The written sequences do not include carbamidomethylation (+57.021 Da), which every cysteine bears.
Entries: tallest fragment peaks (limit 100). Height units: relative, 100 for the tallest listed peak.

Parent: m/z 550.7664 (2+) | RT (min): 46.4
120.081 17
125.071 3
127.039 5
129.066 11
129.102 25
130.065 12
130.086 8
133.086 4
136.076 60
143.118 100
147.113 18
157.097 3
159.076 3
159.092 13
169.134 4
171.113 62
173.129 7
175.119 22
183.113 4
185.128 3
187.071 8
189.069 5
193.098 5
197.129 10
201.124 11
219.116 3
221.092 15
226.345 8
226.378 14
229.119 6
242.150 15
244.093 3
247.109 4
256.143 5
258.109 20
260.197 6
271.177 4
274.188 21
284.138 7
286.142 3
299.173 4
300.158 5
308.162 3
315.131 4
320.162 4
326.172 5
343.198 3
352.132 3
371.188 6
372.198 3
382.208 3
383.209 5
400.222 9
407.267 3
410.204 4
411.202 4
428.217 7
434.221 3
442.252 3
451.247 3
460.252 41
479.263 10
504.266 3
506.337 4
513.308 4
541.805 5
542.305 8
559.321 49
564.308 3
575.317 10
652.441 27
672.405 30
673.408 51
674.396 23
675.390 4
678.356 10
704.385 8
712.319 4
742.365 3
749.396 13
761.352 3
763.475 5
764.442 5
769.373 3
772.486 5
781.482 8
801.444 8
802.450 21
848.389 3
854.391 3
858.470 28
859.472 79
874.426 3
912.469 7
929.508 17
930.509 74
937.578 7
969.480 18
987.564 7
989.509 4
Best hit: MGYANEFLR (confidence 90%)
Molecular formula: C49H73N13O14S
Mass error: +5.6 ppm
Bonds covered: 6 of 8
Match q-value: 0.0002
Protein: Polyhomeotic-like protein 3 (PHC3, Q8NDX5)
Precursor neutral mass: 1099.518 Da
Peak annotations: 120.081 -> imm F, 136.076 -> imm Y, 175.119 -> y1, 189.069 -> b2, 271.177 -> y2-NH3, 352.132 -> b3, 564.308 -> y4, 678.356 -> y5, 749.396 -> y6, 912.469 -> y7, 969.480 -> y8
Probably mixed in: GLAGEIVGEVR/2 at m/z 550.31, with 171.113 -> b2, 242.150 -> b3, 274.188 -> y2, 299.173 -> b4, 428.217 -> b5, 460.252 -> y4, 559.321 -> y5, 672.405 -> y6, 801.444 -> y7, 858.470 -> y8, 929.508 -> y9

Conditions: Sample: Homo sapiens. Experimental condition: strain: MCF7; material: cells; extract: pan-14-3-3 immunoprecipitation. Proteins were digested with trypsin. Tandem mass spectra were obtained on Orbitrap Exploris 480 by means of HCD fragmentation.